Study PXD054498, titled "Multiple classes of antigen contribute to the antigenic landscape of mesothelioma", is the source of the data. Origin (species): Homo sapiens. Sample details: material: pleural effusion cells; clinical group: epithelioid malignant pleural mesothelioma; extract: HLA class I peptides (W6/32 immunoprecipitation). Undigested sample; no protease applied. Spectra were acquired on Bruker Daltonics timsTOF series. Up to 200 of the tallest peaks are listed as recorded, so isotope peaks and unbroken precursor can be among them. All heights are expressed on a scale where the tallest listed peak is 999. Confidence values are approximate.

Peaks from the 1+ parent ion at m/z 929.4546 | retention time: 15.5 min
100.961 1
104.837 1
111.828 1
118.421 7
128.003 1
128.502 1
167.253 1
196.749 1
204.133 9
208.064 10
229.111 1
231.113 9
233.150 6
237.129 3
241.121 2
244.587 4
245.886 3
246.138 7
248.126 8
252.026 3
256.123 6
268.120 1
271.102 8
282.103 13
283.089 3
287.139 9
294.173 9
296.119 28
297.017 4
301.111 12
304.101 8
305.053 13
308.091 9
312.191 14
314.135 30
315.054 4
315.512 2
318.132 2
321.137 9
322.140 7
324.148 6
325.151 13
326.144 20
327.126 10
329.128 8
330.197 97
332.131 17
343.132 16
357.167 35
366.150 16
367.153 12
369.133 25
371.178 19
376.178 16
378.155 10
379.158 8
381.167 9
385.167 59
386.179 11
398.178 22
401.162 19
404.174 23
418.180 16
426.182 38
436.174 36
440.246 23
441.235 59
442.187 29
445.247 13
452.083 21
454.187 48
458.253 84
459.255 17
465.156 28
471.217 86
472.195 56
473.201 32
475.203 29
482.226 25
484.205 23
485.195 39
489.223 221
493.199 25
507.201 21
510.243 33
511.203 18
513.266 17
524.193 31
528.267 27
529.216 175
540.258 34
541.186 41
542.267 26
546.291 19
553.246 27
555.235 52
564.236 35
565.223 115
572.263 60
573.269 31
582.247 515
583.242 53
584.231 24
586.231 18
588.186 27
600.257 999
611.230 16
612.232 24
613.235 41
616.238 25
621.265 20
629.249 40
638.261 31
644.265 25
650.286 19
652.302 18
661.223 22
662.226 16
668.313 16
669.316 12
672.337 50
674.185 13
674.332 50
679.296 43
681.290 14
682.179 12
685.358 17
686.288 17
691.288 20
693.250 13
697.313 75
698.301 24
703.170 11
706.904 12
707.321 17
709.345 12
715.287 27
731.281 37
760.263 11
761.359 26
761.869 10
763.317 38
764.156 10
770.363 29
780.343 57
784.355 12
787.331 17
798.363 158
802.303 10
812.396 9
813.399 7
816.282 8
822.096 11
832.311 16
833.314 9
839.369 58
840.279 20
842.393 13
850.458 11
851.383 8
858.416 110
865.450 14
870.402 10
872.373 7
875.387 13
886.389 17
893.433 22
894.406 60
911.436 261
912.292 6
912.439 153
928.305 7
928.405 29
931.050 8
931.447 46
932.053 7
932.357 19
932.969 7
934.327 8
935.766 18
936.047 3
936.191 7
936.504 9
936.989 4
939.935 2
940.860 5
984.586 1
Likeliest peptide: APSESQPTL (confidence 0.99)
Modifications: none
Molecular formula: C39H64N10O16
Calculated mass: 928.4502 Da
Mass error: -3.1 ppm
Bonds covered: 8 of 8
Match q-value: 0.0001
Order not fixed by the main ion series: none
What each peak is:
  600.257 b6
  582.247 b6-H2O
  911.436 precursor-H2O
  529.216 internal-PSESQ
  798.363 b8
  912.439 precursor-H2O isotope
  858.416 y8
  330.197 y3
  458.253 y4
  697.313 b7
  572.263 a6
  441.235 y4-NH3
  385.167 b4
  780.343 b8-H2O
  472.195 b5
  583.242 b6-NH3
  674.332 y6
  454.187 b5-H2O
  679.296 b7-H2O
  357.167 a4
  473.201 b5 isotope
  573.269 a6 isotope
  314.135 internal-PSE
  442.187 internal-ESQP
  770.363 a8
  296.119 internal-PSE-H2O
  528.267 y5-NH3
  761.359 y7
  440.246 y4-H2O
  401.162 internal-PSES
  459.255 y4 isotope
  312.191 y3-H2O
  669.316 a7
  233.150 y2
  256.123 b3